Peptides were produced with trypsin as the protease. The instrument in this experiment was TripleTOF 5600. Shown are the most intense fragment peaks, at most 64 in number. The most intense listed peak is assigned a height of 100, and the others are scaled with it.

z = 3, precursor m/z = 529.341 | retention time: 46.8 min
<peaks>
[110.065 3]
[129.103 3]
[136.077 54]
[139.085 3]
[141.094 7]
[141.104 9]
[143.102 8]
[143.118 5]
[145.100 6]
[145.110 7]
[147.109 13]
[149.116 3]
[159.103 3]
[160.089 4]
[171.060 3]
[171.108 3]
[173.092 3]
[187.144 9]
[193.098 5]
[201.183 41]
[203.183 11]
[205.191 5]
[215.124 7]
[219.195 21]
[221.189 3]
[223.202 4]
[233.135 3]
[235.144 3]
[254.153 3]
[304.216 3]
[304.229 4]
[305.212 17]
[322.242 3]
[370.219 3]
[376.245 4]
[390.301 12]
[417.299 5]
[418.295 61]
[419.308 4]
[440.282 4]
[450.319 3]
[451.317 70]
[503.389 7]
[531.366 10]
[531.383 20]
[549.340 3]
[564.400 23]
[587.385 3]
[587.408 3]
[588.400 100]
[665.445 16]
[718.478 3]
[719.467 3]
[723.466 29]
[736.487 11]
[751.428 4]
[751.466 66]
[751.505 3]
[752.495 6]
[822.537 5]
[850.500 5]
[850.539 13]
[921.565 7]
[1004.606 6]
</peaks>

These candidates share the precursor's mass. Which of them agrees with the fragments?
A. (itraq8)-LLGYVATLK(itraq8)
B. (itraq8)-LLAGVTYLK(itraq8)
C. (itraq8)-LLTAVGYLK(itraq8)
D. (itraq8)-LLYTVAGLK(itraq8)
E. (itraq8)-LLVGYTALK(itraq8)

Candidate A. The b and y ion matches total 10 for A, 4 for B, 4 for C, 4 for D and 6 for E.

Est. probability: 99%
Peak assignments:
Y immonium: 136.077
int(AT): 173.092
cleaved tag: 305.212
a1: 390.301
b1: 418.295
y1: 451.317
a2: 503.389
b2: 531.383
y2: 564.400
b3: 588.400
y3: 665.445
y4-H2O: 718.478
y4-NH3: 719.467
a4: 723.466
y4: 736.487
b4: 751.466
a5: 822.537
b5: 850.539
b6: 921.565
b7-H2O: 1004.606